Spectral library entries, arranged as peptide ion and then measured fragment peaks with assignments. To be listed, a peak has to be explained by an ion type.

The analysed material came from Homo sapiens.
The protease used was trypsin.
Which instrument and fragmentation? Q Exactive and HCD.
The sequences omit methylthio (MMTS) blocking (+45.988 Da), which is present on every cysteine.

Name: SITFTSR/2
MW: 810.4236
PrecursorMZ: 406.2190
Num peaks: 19
60.045 5 a1
74.061 4 T immonium
86.097 41 L/I immonium
120.081 15 F immonium
173.128 100 a2
175.119 5 y1
201.123 18 b2
215.139 5 internal IT
221.128 7 internal TF-CO
231.113 2 internal TF-H2O
249.123 2 internal TF
262.153 2 y2
297.155 3 y5-H2O^2
302.170 2 b3
353.697 2 y6-H2O^2
363.198 12 y3
397.213 3 parent-H2O^2
510.266 9 y4
611.314 30 y5
Posterior probability: 95%

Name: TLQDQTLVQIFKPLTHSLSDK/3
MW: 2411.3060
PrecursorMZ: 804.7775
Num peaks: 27
187.144 100 a2
215.139 28 b2
228.134 5 internal VQ
244.093 11 internal QD
343.198 6 b3
349.172 6 y3
549.288 6 y5
569.257 5 b5-NH3
668.331 5 y6-H2O
686.348 5 y6
757.425 9 y13^2
806.955 12 y14^2
863.502 11 y15^2
914.022 15 y16^2
969.543 8 y17-NH3^2
978.051 9 y17^2
997.532 33 y9
1026.551 7 y18-H2O^2
1035.568 28 y18^2
1090.593 6 y19-H2O^2
1091.086 26 y19-NH3^2
1099.594 22 y19^2
1125.633 9 y10
1272.693 14 y11
1385.784 7 y12
1513.835 7 y13
1612.898 5 y14
Posterior probability: 99%

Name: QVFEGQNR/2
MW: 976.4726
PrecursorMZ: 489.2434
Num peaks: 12
72.082 11 V immonium
84.045 76 E-H2O immonium
102.055 51 E immonium
120.081 100 F immonium
175.119 16 y1
200.139 37 a2
210.124 22 b2-H2O
228.134 11 b2
474.242 44 y4
480.239 37 parent-H2O^2
603.279 20 y5
750.352 42 y6
Posterior probability: 99%

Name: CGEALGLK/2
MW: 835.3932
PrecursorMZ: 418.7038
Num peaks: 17
84.045 20 E-H2O immonium
84.081 21 K-NH3 immonium
86.097 100 L/I immonium
102.055 36 E immonium
122.010 77 a1
129.102 27 y1-H2O
130.087 13 y1-NH3
147.113 49 y1
179.031 11 a2
187.072 8 internal GE
207.026 21 b2
317.218 45 y3
430.302 23 y4
501.339 44 y5
612.369 10 y6-H2O
630.381 32 y6
687.403 26 y7
Posterior probability: 99%

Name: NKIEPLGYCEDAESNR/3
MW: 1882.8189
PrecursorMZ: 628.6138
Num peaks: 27
136.076 100 Y immonium
175.119 11 y1
183.149 22 internal PL-CO
189.087 8 internal ES-CO
193.097 16 internal GY-CO
211.144 12 internal PL
217.082 29 internal ES
221.092 8 internal GY
226.119 9 b2-NH3
243.147 15 b2
251.052 12 internal CE-CO
279.047 14 internal CE
356.228 10 b3
358.180 9 y3-H2O
376.194 46 y3
394.073 10 internal CED
485.273 32 b4
505.237 45 y4
576.273 57 y5
582.326 12 b5
691.301 74 y6
695.411 11 b6
752.431 44 b7
820.342 51 y7
915.494 23 b8
969.342 61 y8
1189.423 20 y10
Posterior probability: 99%

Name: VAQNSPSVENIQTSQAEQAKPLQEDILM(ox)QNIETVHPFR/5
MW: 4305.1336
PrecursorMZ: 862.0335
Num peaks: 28
299.171 23 b3
413.211 28 b4
419.241 100 y3
500.245 49 b5
556.300 79 y4
684.327 18 b7
694.342 21 y11^2
756.425 22 y6
765.388 16 b8-H2O
766.378 23 b8-NH3
783.405 29 b8
807.419 16 y13^2
884.785 17 y22^3
885.459 70 y7
912.437 26 b9
951.148 18 y24^3
980.163 29 y25^3
993.497 15 y16^2
998.541 25 y8
1009.469 19 b10-NH3
1013.850 53 y26^3
1026.482 56 b10
1056.533 30 y27^3
1094.563 15 y9-H2O
1098.557 28 y18^2
1112.589 20 y9
1240.633 24 y10
1387.677 19 y11
Posterior probability: 99%